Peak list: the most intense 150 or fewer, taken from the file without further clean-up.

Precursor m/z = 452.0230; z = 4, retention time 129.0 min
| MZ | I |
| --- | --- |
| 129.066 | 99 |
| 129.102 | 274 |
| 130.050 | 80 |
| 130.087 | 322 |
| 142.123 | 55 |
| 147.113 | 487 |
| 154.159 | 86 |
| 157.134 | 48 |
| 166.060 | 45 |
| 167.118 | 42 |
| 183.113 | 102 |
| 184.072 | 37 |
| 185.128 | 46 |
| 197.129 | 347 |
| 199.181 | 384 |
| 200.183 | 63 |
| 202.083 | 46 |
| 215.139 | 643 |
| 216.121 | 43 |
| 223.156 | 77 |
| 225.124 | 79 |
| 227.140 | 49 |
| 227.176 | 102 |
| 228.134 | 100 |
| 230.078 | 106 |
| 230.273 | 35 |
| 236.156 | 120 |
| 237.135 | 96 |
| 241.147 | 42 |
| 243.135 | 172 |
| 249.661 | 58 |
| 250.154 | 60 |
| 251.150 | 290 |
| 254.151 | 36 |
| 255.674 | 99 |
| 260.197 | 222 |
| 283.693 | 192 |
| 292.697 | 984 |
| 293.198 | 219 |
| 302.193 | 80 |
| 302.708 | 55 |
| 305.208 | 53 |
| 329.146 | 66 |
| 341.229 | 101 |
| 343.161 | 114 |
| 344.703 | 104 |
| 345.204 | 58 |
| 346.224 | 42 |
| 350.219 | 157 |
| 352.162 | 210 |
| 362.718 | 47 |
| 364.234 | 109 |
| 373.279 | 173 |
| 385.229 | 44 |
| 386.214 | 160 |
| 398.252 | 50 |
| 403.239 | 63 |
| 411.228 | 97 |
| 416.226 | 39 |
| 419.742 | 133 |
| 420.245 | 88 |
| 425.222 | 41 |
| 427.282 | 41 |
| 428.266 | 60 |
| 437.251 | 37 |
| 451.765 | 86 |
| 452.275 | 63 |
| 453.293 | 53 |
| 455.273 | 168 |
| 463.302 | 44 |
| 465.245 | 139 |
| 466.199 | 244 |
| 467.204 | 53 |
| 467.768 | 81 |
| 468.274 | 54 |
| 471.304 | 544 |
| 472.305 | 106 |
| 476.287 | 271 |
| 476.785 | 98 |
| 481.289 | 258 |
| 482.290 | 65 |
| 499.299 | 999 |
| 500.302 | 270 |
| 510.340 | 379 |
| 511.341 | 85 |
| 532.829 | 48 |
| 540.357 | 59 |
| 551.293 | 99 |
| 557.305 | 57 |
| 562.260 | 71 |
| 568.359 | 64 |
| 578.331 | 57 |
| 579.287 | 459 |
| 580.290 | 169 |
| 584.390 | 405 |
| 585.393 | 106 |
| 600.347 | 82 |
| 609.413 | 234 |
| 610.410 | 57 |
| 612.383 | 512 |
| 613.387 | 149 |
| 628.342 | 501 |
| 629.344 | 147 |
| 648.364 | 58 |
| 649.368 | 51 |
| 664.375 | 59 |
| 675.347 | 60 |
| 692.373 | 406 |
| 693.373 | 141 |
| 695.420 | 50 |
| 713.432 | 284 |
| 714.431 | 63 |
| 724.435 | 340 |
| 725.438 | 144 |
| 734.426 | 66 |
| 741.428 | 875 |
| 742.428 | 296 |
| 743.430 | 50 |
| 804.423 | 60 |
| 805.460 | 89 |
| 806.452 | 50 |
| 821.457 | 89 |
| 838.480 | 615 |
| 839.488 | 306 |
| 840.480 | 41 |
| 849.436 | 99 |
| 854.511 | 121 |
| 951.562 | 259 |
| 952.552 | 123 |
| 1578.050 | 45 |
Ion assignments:
129.102,y(1)-H2O
130.087,y(1)-NH3
147.113,y(1)
157.134,a(2)
167.118,b(2)-H2O
185.128,b(2)
197.129,TI-H2O internal
199.181,IL-CO internal
200.183,IL-CO internal 13C
202.083,ND-CO internal
215.139,TI internal
223.156,HL-CO internal
225.124,IE-H2O internal
227.176,IL internal
228.134,LN internal
230.078,ND internal
237.135,VH internal
241.147,b(5)-H2O++
243.135,IE internal
250.154,b(5)++
251.150,HL internal
255.674,y(4)++
260.197,y(2)
305.208,y(5)++
329.146,NDV internal
341.229,b(3)
343.161,LND internal
350.219,VHL internal
352.162,DVH internal
362.718,y(6)++
364.234,HLI internal
373.279,y(3)
386.214,ARGT internal
398.252,b(4)
411.228,y(7)-NH3++
419.742,y(7)++
420.245,y(7)++ 13C
463.302,VHLI internal
465.245,DVHL internal
467.768,y(8)-NH3++
468.274,y(8)-NH3++ 13C
471.304,a(5)
472.305,a(5) 13C
476.287,y(8)++
476.785,y(8)++ 13C
481.289,b(5)-H2O
482.290,b(5)-H2O 13C
499.299,b(5)
500.302,b(5) 13C
510.340,y(4)
511.341,y(4) 13C
532.829,y(9)++
584.390,a(6)
585.393,a(6) 13C
609.413,y(5)
612.383,b(6)
613.387,b(6) 13C
648.364,b(12)++
713.432,a(7)
714.431,a(7) 13C
724.435,y(6)
725.438,y(6) 13C
741.428,b(7)
742.428,b(7) 13C
743.430,b(7) 13C2
821.457,y(7)-NH3
838.480,y(7)
839.488,y(7) 13C
854.511,b(8)
951.562,y(8)
First choice: IARGTIEILNDVHLIK, firm, 99%
Modified residues: none | Chemical formula: C81H141N23O23 | Theoretical neutral mass: 1804.0571 Da | Error: +3.2 ppm | Intensity explained: 68% | Cleavages seen: 14 of 15 | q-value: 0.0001

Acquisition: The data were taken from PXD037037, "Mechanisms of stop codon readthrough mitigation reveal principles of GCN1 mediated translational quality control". The study covers Caenorhabditis elegans and Homo sapiens. The digest was prepared with trypsin. Mass spectrometer Q Exactive HF, fragmentation HCD.